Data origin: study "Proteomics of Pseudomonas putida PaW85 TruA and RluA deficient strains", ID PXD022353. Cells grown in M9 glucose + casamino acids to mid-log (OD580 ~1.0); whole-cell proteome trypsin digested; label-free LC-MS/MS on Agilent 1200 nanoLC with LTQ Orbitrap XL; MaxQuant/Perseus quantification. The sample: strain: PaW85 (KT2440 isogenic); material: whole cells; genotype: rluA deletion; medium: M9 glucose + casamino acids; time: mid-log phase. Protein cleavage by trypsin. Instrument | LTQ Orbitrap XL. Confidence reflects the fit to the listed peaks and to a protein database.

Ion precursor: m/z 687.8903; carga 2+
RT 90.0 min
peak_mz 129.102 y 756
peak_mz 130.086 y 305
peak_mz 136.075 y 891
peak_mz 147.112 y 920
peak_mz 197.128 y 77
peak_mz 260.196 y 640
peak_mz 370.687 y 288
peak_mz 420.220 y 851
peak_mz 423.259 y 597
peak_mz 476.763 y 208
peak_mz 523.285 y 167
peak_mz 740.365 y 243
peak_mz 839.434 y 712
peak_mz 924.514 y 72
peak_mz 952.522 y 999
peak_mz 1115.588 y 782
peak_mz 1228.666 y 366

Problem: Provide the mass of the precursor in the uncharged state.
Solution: Taking the proton mass 1.00728 off the m/z and then multiplying by 2 gives 1373.766 Da.

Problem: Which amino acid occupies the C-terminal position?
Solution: K (lysine).

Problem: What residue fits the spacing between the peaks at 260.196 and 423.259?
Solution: Observed 163.063, residue mass 163.063, matched to tyrosine (Y).

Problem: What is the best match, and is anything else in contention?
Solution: RTEQPQVIYLK
Reliability: 99%
Also possible: n/a

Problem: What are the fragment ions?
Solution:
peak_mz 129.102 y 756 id y1-H2O
peak_mz 130.086 y 305 id y1-NH3
peak_mz 136.075 y 891 id Y immonium
peak_mz 147.112 y 920 id y1
peak_mz 197.128 y 77 id unassigned
peak_mz 260.196 y 640 id y2
peak_mz 370.687 y 288 id b6^2
peak_mz 420.220 y 851 id b7^2
peak_mz 423.259 y 597 id y3
peak_mz 476.763 y 208 id b8^2
peak_mz 523.285 y 167 id unassigned
peak_mz 740.365 y 243 id b6
peak_mz 839.434 y 712 id b7
peak_mz 924.514 y 72 id unassigned
peak_mz 952.522 y 999 id b8
peak_mz 1115.588 y 782 id b9
peak_mz 1228.666 y 366 id b10

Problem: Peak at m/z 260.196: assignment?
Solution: m/z 260.196 is due to y2, that is, the last 2 residues (LK), charge 1+.

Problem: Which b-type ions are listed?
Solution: b6, b7, b8, b9 and b10.

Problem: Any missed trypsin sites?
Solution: 1, namely after R1.

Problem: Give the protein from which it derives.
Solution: Aminopeptidase N (pepN, Q88LB8), residues 2 to 12.